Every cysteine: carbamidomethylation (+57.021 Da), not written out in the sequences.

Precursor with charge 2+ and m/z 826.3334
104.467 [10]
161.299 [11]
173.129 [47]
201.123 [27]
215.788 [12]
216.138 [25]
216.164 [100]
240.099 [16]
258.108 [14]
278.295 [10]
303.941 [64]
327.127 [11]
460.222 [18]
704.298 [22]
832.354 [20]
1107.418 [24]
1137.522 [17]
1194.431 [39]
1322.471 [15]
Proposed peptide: SIEQSCDQDENGNR, 90%
Modified residues: only the fixed ones
Elemental formula: C61H98N22O30S
Calculated monoisotopic mass: 1650.6540 Da
Error: -1.1 ppm
Share of listed intensity explained: 39%
Cleavages seen: 6 of 13
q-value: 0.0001
From protein: Syntaxin-2 (Stx2, Q00262)
Position in protein: 95-108
Taxon: Mus musculus
Measured neutral mass: 1650.652 Da
Residues the ladder does not order: S1-I2, E3-Q4, C6-D7, D9-E10, N11-R14
Labelled peaks: 460.222 [y4], 704.298 [y6], 832.354 [y7], 1107.418 [y9], 1194.431 [y10], 201.123 [b2], 173.129 [a2]

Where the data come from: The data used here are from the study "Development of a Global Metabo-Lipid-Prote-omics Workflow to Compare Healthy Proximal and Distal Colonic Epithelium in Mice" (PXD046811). The sample was sourced from Mus musculus. MTBE/MeOH/NH4Cl extraction; protein pellet lysed in urea, reduced, alkylated, trypsin digested, C18 desalted; nanoLC Q Exactive HF-X, DDA, positive mode. Enzymatic digestion was performed using trypsin. Setup: Q Exactive HF-X, HCD.